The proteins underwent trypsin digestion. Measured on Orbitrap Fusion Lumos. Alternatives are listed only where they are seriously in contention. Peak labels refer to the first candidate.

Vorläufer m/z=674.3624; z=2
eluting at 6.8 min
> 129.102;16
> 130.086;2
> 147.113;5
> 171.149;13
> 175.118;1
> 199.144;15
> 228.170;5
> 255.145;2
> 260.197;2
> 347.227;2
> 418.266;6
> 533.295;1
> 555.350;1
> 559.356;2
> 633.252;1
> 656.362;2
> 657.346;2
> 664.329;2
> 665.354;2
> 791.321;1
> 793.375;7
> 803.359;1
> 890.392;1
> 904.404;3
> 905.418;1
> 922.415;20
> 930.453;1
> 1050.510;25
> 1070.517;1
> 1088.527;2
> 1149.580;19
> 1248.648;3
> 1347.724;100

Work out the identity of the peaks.
  147.113 y1+
  260.197 y2+
  347.227 y3+
  418.266 y4+
  533.295 y5+
  664.329 y6+
  793.375 y7+
  922.415 y8+
  1050.510 y9+
  1149.580 y10+
  1248.648 y11+
  199.144 b2+
  555.350 b5+
  930.453 b8+
  1088.527 b10+
  129.102 y1-H2O+
  130.086 y1-NH3+
  904.404 y8-H2O+
  1070.517 b10-H2O+
  171.149 a2+
  665.354 precursor-H2O++
  1347.724 precursor+
  228.170 int. VK

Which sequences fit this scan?
VVVKEEMDASIK, probability 99%

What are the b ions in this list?
b2, b5, b8 and b10.